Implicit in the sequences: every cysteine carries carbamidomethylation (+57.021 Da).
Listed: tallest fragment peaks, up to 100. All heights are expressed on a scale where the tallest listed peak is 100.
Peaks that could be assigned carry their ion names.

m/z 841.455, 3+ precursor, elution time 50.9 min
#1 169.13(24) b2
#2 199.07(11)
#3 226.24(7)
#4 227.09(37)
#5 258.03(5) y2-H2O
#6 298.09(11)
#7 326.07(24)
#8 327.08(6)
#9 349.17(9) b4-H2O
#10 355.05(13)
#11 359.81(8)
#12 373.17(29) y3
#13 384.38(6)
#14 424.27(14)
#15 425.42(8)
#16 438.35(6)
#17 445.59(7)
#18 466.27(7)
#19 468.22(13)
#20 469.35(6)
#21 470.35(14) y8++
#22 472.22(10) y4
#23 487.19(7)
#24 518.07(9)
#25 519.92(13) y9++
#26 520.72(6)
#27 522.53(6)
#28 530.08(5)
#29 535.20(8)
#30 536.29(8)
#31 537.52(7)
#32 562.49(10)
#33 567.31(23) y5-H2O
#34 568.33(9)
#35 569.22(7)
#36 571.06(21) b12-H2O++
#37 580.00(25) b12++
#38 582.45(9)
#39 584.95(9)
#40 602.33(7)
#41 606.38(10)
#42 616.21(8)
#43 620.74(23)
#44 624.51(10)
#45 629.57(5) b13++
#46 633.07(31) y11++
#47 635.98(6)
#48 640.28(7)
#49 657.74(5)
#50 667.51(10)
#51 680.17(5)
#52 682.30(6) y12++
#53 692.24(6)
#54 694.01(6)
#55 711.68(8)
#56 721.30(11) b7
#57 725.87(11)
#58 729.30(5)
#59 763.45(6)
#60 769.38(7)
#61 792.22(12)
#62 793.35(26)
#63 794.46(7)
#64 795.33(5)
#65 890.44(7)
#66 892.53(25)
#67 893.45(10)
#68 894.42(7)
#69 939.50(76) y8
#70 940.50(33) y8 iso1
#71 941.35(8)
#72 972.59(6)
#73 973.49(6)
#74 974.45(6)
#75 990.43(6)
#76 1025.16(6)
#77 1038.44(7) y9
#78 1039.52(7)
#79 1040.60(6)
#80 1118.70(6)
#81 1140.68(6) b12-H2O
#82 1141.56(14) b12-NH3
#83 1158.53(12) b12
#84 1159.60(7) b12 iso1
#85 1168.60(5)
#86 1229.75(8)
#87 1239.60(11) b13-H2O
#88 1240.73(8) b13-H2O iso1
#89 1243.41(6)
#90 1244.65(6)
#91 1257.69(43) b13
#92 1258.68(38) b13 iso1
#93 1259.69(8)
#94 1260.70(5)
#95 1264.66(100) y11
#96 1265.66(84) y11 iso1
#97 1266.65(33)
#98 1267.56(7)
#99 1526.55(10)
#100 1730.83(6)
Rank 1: APPTKPEAPPATVPEVPQEIVPEK with an M+1 precursor [0.90]
Mods: none | Chemical formula: C115H185N27O36 | Calculated mass: 2520.3476 Da | Intensity explained: 50% | Precursor neutral mass: 2521.343 Da (M+1 peak) | Order taken from the database: A1-P2, P3-E7, A8-T12, P14-E15, P17-I20, P22-K24

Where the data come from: Origin (species): Homo sapiens. The sample: material: skeletal muscle biopsy; clinical group: healthy (no neuromuscular disorder); extract: whole tissue protein lysate, tryptic digest. The sample was digested using trypsin. The peptide ions were fragmented by HCD; the mass spectrometer was Orbitrap Fusion Lumos. The fragment scans are low resolution (about ±0.5 m/z).